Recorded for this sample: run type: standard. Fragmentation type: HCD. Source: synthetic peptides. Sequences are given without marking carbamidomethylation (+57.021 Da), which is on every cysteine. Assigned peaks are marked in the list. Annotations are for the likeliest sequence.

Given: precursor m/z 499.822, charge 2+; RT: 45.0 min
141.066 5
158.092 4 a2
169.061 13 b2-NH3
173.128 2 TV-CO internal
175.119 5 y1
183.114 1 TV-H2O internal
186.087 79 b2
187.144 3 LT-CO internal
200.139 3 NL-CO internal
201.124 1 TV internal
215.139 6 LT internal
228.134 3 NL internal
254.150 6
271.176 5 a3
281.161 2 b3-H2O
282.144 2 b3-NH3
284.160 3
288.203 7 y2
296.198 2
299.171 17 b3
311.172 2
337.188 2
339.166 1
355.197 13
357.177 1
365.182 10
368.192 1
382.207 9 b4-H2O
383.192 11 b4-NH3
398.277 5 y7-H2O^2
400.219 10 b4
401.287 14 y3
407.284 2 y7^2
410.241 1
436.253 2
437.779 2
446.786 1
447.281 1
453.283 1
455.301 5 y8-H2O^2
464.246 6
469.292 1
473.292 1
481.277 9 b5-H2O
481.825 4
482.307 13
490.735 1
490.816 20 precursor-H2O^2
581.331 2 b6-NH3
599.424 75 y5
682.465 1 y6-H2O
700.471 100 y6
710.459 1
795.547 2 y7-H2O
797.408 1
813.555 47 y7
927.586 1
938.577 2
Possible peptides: {"ANLTVVLLR": 0.99}
Mods: none | Calculated mass: 997.6284 Da | Matched intensity: 84% | Residues whose order the peaks leave open: A1-N2